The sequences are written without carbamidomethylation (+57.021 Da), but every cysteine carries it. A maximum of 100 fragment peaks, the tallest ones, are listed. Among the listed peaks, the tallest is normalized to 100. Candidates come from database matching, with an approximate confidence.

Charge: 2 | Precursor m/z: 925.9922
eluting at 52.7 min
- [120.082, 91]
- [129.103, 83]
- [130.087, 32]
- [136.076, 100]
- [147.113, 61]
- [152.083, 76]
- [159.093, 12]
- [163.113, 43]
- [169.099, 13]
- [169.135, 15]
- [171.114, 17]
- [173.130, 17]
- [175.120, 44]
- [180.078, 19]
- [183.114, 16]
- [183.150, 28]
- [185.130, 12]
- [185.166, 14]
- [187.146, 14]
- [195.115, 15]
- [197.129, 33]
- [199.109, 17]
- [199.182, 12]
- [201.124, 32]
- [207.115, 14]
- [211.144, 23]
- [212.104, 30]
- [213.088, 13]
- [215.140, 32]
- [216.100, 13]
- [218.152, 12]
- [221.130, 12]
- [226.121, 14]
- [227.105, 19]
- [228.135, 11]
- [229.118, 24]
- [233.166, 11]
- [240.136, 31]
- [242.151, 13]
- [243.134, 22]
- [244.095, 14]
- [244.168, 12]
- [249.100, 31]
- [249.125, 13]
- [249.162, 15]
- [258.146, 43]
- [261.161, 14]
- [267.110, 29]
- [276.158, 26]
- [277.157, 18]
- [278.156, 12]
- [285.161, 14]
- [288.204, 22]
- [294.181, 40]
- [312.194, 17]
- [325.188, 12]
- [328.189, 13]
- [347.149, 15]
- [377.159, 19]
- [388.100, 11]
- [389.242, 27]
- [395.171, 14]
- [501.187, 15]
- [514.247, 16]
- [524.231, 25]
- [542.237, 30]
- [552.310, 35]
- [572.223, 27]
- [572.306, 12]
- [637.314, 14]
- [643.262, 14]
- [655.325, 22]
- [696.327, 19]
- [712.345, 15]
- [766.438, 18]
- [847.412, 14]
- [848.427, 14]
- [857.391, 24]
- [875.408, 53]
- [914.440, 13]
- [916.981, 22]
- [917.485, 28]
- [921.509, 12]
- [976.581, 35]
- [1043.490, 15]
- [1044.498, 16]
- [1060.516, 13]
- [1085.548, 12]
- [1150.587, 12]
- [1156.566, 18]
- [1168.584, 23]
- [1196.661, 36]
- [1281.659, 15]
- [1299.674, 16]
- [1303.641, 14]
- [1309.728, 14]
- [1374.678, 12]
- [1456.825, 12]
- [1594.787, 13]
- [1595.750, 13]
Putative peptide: [+42.0106]-HSQFIGYPITLYLEK
Confidence: 70%
Not ruled out: [+42.0106]-HSQFLGYPITLYLEK (10%)
I/L variants: identical fragment masses.
Neutral mass: 1849.970 Da
Fragment assignments (top candidate):
immonium F: 120.082
y1-H2O+: 129.103
y1-NH3+: 130.087
immonium Y: 136.076
y1+: 147.113
a1+: 152.083
int(IG): 171.114
b1+: 180.078
int(PI-CO): 183.150
int(IT-CO): 187.146
int(IT-H2O): 197.129
int(PI): 211.144
int(IT): 215.140
int(SQ): 216.100
int(FI-CO): 233.166
int(LE): 243.134
b2-H2O+: 249.100
int(LY-CO): 249.162
y2-H2O+: 258.146
int(FI): 261.161
b2+: 267.110
y2+: 276.158
int(LY): 277.157
int(PIT-H2O): 294.181
int(PIT): 312.194
b3-H2O+: 377.159
y3+: 389.242
b3+: 395.171
a4+: 514.247
b4-H2O+: 524.231
b4+: 542.237
y4+: 552.310
b5-H2O+: 637.314
b5+: 655.325
b6+: 712.345
y6+: 766.438
a7+: 847.412
b7-H2O+: 857.391
b7+: 875.408
precursor-H2O++: 916.981
precursor-NH3++: 917.485
y8+: 976.581
b9+: 1085.548
b10-H2O+: 1168.584
y10+: 1196.661
b11-H2O+: 1281.659
b11+: 1299.674
y12+: 1456.825

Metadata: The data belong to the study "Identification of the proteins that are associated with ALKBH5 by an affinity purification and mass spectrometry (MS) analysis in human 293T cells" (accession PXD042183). The analysed material came from Homo sapiens. Conditions of this sample: strain: HEK293T; material: nuclear extract; genotype: overexpression of HA-tagged ALKBH5; treatment: anti-HA affinity purification (bait HA-ALKBH5); medium: DMEM with 10% fetal bovine serum; extract: anti-HA immunoprecipitate, in-gel. Cleavage enzyme: trypsin. Recorded with HCD fragmentation (instrument: Q Exactive).